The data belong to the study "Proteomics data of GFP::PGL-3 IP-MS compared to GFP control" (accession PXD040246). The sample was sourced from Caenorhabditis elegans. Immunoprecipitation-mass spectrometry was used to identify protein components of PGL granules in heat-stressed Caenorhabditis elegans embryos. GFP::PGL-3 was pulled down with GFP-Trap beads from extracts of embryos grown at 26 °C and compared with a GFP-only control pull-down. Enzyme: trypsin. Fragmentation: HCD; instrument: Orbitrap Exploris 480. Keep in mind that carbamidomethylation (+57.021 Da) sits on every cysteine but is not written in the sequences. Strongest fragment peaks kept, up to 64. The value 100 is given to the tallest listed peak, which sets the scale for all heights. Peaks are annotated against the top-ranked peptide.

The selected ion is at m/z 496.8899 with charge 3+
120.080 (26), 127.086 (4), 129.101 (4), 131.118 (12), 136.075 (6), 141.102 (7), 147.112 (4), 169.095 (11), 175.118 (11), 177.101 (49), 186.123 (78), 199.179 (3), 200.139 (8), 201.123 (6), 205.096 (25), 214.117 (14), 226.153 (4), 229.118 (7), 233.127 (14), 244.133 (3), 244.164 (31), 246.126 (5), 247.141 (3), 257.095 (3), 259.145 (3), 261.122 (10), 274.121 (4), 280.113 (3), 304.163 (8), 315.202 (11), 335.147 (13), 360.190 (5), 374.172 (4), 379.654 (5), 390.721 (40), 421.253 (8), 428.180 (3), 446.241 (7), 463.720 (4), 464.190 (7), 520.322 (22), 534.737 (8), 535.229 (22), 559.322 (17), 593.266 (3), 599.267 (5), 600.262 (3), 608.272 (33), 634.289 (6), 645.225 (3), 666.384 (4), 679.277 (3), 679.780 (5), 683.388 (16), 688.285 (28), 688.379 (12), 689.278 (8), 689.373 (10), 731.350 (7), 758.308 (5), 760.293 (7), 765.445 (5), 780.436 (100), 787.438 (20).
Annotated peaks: y1 = 175.118 | y2 = 335.147 | y3 = 464.190 | y4 = 535.229 | y5 = 634.289 | y6 = 731.350 | y9++ = 534.737 | y10++ = 608.272 | y11++ = 688.285 | b2 = 274.121 | b6 = 758.308 | y10-H2O++ = 599.267 | y11-H2O++ = 679.277 | y11-NH3++ = 679.780 | a2 = 246.126 | Imm-F = 120.080
Proposed peptide: ICFSVEPVAECR + a sodium ion in place of a proton (+21.982 Da) (site open) (0.90)
Measured neutral mass: 1487.648 Da